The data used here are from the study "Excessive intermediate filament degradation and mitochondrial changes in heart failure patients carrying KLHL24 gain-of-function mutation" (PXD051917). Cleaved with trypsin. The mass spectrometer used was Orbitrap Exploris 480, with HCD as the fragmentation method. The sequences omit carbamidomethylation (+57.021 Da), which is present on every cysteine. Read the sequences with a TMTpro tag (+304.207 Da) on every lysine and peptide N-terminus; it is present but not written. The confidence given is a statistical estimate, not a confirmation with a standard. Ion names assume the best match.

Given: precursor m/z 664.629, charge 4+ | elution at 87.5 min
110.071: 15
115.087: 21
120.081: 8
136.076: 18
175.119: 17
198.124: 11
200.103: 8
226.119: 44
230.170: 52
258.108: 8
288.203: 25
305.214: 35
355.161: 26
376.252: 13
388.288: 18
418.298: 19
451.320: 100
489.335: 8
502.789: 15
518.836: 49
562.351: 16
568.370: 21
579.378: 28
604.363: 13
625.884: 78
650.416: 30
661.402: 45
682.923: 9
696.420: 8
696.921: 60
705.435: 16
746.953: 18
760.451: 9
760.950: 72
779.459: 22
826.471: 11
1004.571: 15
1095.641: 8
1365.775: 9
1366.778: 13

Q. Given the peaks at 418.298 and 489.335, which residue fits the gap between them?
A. It works out to 71.037, which fits alanine (A) (residue mass 71.037).

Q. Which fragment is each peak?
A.
* 451.320 = y1 +K
* 579.378 = y2 +Q
* 650.416 = y3 +A
* 779.459 = y4 +E
* 1004.571 = y6 +PQ
* 502.789 = y6(2+)
* 418.298 = b1 +I
* 489.335 = b2 +A
* 604.363 = b3 +D
* 518.836 = b4(2+) +K
* 568.370 = b5(2+) +V
* 625.884 = b6(2+) +D
* 661.402 = b7(2+) +A
* 696.921 = b8(2+) +A
* 760.950 = b9(2+) +Q
* 826.471 = b10(2+) +M
* 562.351 = y2-NH3
* 198.124 = int(PQ-CO)
* 200.103 = int(AQ)
* 226.119 = int(PQ)
* 258.108 = int(QE)
* 355.161 = int(PQE)
* 305.214 = tag ion

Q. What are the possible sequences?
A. IADKVDAAQMPQEAQK (confident, 99%)

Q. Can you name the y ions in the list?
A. y1, y2, y3, y4 and y6.

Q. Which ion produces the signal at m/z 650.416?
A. The m/z 650.416 peak is y3, meaning the last 3 residues (AQK), charge 1+.